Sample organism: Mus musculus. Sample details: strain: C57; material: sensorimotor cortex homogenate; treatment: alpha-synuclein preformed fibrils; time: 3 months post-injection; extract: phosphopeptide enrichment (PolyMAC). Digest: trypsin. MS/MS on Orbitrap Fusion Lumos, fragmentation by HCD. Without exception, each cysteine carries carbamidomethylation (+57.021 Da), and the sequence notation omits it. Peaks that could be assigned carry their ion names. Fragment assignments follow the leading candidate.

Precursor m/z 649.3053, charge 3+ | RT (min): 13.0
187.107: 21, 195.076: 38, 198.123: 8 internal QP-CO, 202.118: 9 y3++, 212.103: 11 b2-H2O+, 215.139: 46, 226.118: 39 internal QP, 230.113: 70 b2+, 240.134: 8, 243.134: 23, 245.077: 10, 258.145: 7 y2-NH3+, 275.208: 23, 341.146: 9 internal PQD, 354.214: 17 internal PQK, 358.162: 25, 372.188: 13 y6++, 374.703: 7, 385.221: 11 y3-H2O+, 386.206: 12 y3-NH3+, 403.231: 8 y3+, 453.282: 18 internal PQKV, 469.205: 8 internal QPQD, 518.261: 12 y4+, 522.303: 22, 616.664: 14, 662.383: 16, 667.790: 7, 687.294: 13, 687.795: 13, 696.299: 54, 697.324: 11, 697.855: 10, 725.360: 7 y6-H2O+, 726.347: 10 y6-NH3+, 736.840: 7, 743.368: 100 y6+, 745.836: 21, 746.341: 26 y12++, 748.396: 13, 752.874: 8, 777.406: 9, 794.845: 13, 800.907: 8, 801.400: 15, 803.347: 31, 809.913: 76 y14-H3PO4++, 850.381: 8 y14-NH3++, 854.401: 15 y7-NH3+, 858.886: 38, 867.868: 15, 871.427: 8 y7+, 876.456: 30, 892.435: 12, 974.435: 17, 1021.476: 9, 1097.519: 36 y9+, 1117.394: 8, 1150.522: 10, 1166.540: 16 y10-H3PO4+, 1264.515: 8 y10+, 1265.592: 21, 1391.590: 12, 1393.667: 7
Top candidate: TQPQKVS[Phospho]PEQPQDQQK
Posterior probability: 99%
Also possible: none
Elemental formula: C78H129N24O32P
Monoisotopic mass: 1944.8942 Da
Precursor mass error: -0.1 ppm
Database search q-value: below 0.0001
From protein: Protein piccolo (Pclo, Q9QYX7)
Residues: 1372-1387
Taxon: Mus musculus
Order not shown by the fragments: T1-Q2, P3-Q4, K5-V6, P8-E9, P11-Q12, Q14-K16